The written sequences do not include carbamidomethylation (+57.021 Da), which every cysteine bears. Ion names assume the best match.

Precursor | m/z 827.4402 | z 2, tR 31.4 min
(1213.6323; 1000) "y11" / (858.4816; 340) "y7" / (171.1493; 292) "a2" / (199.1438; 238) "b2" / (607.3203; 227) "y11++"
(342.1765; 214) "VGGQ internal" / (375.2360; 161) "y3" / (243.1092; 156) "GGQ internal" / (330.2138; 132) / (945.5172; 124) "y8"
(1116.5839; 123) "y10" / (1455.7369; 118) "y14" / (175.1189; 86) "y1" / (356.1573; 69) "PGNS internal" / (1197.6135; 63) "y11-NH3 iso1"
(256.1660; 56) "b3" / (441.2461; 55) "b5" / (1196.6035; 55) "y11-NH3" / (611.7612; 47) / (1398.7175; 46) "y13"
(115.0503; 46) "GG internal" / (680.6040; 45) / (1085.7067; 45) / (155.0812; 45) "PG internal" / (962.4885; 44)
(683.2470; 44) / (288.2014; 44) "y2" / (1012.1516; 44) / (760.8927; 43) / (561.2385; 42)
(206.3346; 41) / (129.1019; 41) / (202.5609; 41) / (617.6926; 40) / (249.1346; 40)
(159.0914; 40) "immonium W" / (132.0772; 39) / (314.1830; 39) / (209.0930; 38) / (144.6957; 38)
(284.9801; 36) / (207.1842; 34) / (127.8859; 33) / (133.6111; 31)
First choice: VVGGQPGNSPWTVSLR (prob. 0.99)
Modified residues: none
Molecular formula: C73H116N22O22
Theoretical neutral mass: 1652.8635 Da
Explained intensity: 79%
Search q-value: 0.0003
Order taken from the database: G4-Q5, G7-N8, P10-V13

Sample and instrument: The proteins were cleaved with trypsin. Mass spectrometer used: Q Exactive.